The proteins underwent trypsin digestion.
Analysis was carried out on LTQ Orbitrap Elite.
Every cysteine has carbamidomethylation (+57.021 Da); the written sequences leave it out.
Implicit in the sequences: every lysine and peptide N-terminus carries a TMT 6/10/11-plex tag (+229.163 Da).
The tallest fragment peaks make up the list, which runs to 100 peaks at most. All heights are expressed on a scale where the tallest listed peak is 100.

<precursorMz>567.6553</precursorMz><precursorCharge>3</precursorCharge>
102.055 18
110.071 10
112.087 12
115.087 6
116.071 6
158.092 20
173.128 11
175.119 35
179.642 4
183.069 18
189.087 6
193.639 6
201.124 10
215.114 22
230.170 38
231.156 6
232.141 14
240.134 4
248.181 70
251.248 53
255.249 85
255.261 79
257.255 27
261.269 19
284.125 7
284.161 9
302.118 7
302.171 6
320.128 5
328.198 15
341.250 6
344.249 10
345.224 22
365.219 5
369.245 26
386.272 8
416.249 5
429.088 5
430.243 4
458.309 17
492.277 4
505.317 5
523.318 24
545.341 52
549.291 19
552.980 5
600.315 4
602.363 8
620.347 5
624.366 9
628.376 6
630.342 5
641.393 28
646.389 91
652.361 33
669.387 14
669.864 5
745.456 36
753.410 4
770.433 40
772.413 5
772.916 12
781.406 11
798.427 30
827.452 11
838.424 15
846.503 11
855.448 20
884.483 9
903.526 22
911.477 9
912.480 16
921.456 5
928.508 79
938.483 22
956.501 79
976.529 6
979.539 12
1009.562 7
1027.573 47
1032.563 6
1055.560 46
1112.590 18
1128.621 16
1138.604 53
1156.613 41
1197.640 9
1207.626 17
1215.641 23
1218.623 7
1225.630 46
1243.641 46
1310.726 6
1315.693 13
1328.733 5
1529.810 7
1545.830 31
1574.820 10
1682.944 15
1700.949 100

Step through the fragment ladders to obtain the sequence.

The precursor ion at m/z 567.6553 carries charge 3+, so its neutral mass is 1699.944 Da.

y ladder, read from the C-terminal end, beginning with water plus a proton (19.018):
y1 175.119: +156.101 = R
y2 232.141: +57.022 = G
y3 345.224: +113.083 = L/I
y4 458.309: +113.085 = L/I
y5 545.341: +87.032 = S
y6 646.389: +101.048 = T
y7 745.456: +99.067 = V
y8 846.503: +101.047 = T
y9 903.526: +57.023 = G
y10 1032.563: +129.037 = E
y? 1218.623: +186.060 = a gap that could be W, or A + D, or E + G
y? 1315.693: +97.070 = P
From the last y ion up to MH+: 385.26 = R with the terminal +229.16

The b ladder begins at 1.007 (a proton) and is read from the N-terminus:
b1 386.272: +385.265 = R with the terminal +229.16
b? 669.387: +283.115 = a gap that could be P + W
b? 798.427: +129.040 = E
b? 855.448: +57.021 = G
b? 956.501: +101.053 = T
b? 1055.560: +99.059 = V
b? 1156.613: +101.053 = T
b? 1243.641: +87.028 = S

These singly charged ions give only part of the sequence: RP<186.060>EGTVTSLLGR. L is written for L/I.

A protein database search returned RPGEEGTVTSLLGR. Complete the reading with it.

186.060 = GE (calculated 186.064)
Its calculated mass is 1699.942 Da, and the precursor gives 1699.944.

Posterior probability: 99%
Matched peaks: imm. E (102.055), imm. R-NH3 (112.087), y1-NH3 (158.092), internal-TV-CO (173.128), y1 (175.119), internal-TS (189.087), b1^2 (193.639), internal-TV (201.124), y2-NH3 (215.114), tag ion (230.170), y2 (232.141), internal-PGE (284.125), internal-TVT-H2O (284.161), internal-TVT (302.171), y3-NH3 (328.198), y3 (345.224), b1 (386.272), y4 (458.309), b3-NH3 (523.318), y5 (545.341), y6-H2O (628.376), a4 (641.393), y6 (646.389), b4-NH3 (652.361), b4 (669.387), b11-H2O^2 (669.864), y7 (745.456), a5 (770.433), b5-NH3 (781.406), b5 (798.427), a6 (827.452), b6-NH3 (838.424), y8 (846.503), b6 (855.448), y9 (903.526), a7 (928.508), b7-H2O (938.483), b7 (956.501), a8 (1027.573), y10 (1032.563), b8 (1055.560), a9 (1128.621), b9-H2O (1138.604), b9 (1156.613), y12 (1218.623), b10-H2O (1225.630), b10 (1243.641), y13 (1315.693), prec (1700.949)